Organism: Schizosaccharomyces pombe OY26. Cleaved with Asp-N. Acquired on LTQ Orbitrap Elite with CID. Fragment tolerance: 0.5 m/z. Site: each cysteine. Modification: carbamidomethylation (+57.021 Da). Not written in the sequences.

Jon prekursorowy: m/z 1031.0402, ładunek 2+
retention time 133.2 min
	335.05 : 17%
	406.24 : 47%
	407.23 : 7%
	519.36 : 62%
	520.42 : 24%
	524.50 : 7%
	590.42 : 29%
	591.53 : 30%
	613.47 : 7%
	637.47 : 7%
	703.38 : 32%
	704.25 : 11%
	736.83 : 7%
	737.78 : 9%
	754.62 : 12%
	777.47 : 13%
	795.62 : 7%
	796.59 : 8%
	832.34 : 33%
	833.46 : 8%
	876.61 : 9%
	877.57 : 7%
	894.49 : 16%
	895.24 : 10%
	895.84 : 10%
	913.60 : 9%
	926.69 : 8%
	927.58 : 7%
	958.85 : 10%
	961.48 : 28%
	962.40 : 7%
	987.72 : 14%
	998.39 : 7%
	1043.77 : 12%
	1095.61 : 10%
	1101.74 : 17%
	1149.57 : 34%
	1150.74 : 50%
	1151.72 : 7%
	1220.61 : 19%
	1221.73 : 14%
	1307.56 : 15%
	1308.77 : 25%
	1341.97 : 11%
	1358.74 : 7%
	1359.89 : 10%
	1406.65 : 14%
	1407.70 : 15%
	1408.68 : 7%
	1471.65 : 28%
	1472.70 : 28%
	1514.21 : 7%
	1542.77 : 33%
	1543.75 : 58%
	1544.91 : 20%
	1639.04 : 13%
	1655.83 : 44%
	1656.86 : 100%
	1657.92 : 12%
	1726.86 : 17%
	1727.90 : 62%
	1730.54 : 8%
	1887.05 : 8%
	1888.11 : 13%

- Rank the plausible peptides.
  DLIITVVSAMGEEIALACR
Confidence: 0.99
Competing matches: none

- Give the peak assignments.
  335.05 (y2), 406.24 (y3), 407.23 (y3 isotope), 519.36 (y4), 520.42 (y4 isotope), 590.42 (y5), 637.47 (b6-H2O), 703.38 (y6), 704.25 (y6 isotope), 754.62 (b7), 832.34 (y7), 833.46 (y7 isotope), 894.49 (b9-H2O), 961.48 (y8), 962.40 (y8 isotope), 1043.77 (b10), 1149.57 (y10), 1220.61 (y11), 1221.73 (y11 isotope), 1307.56 (y12), 1358.74 (b13), 1406.65 (y13), 1407.70 (y13 isotope), 1471.65 (b14), 1472.70 (b14 isotope), 1542.77 (b15), 1655.83 (b16), 1726.86 (b17), 1887.05 (b18)

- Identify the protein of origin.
  Eukaryotic translation initiation factor 5A-2 (tif51b, Q9UST4), residues 146 to 164.

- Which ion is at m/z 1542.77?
  The signal at m/z 1542.77 corresponds to b15, namely the first 15 residues (DLIITVVSAMGEEIA), charge 1+.